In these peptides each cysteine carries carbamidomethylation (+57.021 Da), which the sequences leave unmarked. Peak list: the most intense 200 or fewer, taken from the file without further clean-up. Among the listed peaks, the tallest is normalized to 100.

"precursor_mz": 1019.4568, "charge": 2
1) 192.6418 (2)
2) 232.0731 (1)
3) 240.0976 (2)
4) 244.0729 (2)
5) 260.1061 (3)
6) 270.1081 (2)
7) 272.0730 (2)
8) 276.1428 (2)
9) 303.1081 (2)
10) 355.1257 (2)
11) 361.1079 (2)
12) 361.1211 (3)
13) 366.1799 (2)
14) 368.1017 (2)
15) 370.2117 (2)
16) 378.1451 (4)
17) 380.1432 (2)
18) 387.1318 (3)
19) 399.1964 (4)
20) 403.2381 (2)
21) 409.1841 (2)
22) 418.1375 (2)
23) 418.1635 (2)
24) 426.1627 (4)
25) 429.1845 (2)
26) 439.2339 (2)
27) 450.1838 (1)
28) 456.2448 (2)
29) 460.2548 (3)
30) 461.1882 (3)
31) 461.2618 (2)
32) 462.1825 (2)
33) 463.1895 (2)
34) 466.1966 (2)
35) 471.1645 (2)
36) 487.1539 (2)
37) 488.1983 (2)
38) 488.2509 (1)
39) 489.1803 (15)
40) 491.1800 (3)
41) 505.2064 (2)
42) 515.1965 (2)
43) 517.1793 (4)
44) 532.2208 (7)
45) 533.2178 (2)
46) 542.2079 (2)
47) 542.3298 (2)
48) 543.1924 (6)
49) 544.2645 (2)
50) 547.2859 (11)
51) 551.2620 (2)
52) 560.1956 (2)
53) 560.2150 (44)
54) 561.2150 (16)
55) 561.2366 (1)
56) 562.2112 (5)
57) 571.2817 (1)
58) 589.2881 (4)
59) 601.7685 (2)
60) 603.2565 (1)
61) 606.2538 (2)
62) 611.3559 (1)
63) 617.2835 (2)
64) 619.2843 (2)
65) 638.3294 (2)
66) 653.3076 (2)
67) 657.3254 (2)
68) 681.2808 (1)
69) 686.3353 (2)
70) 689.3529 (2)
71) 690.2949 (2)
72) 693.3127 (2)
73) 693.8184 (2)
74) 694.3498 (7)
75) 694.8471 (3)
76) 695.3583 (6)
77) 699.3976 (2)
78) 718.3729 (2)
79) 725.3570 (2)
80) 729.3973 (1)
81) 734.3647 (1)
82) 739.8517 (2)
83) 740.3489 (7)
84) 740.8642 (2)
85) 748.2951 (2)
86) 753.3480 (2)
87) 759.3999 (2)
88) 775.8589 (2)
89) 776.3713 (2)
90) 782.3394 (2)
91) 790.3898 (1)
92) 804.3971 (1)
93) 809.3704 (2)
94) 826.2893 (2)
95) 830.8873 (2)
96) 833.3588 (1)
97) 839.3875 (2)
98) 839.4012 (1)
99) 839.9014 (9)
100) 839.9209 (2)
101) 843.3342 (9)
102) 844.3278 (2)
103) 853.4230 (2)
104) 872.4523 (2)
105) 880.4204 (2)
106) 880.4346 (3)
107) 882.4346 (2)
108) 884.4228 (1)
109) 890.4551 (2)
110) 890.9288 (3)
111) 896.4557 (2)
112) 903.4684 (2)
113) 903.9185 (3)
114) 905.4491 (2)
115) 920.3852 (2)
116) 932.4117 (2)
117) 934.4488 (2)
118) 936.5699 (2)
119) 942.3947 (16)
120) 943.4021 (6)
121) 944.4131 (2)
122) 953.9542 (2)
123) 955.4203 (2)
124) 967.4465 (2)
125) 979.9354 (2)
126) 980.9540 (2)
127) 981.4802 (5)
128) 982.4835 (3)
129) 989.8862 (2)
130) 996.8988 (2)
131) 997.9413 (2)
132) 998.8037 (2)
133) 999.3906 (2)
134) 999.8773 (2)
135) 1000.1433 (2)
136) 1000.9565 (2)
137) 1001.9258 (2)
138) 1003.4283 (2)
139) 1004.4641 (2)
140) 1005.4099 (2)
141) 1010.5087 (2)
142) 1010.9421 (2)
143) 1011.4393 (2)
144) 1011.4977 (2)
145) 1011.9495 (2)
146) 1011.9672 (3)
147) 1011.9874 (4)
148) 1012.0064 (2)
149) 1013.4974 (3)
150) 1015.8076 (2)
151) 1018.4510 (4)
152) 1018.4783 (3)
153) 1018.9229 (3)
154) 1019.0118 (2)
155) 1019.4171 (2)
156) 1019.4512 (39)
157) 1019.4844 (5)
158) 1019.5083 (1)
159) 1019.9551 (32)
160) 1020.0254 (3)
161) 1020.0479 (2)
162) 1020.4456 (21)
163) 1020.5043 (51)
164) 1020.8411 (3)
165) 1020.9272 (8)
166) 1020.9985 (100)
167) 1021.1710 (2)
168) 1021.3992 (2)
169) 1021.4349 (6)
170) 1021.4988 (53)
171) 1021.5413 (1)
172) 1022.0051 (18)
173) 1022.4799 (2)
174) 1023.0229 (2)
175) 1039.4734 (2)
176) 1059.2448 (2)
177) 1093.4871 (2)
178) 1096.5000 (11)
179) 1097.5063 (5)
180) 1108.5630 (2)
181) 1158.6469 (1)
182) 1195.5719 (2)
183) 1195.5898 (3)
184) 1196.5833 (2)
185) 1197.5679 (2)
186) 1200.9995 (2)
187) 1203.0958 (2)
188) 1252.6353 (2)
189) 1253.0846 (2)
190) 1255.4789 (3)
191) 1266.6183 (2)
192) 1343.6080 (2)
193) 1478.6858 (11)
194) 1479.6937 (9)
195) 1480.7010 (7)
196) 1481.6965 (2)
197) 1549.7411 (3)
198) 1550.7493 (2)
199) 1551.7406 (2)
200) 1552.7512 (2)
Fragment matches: 403.2381 [y4+], 460.2548 [y5+ +G], 547.2859 [y6+ +S], 694.3498 [y7+ +F], 880.4346 [y8+ +W], 981.4802 [y9+ +T], 1096.5000 [y10+ +D], 1195.5898 [y11+ +V], 1266.6183 [y12+ +A], 1478.6858 [y14+ +PN(deam)], 739.8517 [y14++], 1549.7411 [y15+ +A], 839.3875 [y16++ +Q], 903.9185 [y17++ +E], 232.0731 [b2+ +AC], 361.1211 [b3+ +E], 489.1803 [b4+ +Q], 560.2150 [b5+ +A], 843.3342 [b8+ +PN(deam)A], 942.3947 [b9+ +V], 589.2881 [y11-H2O++], 830.8873 [y16-NH3++], 471.1645 [b4-H2O+], 542.2079 [b5-H2O+], 543.1924 [b5-NH3+], 532.2208 [a5+], 1010.9421 [parent-NH3++], 1019.4512 [parent++], 418.1375 [internal CEQ], 561.2150 [b5+ iso1], 695.3583 [y7+ iso1], 943.4021 [b9+ iso1], 944.4131 [b9+ iso2], 982.4835 [y9+ iso1], 1011.4393 [parent-NH3++ iso1], 1011.9495 [parent-NH3++ iso2], 1019.9551 [parent++ iso1], 1097.5063 [y10+ iso1], 1196.5833 [y11+ iso1], 1479.6937 [y14+ iso1], 1480.7010 [y14+ iso2], 1481.6965 [y14+ iso3], 1550.7493 [y15+ iso1], 1551.7406 [y15+ iso2], 1552.7512 [y15+ iso3]
Candidate sequences: {"ACEQAPN(deam)AVDTWFSGGQAK": "98%"}
Modifications: deamidation on N7
Calculated monoisotopic mass: 2036.8898 Da
Precursor mass error: +4.5 ppm
Bonds covered: 13 of 18
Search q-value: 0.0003
Observed mass: 2036.899 Da

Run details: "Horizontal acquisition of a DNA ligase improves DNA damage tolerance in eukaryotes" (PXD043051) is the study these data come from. Biological source: Adineta vaga. Protease: trypsin. The experiment used timsTOF Pro as its mass spectrometer.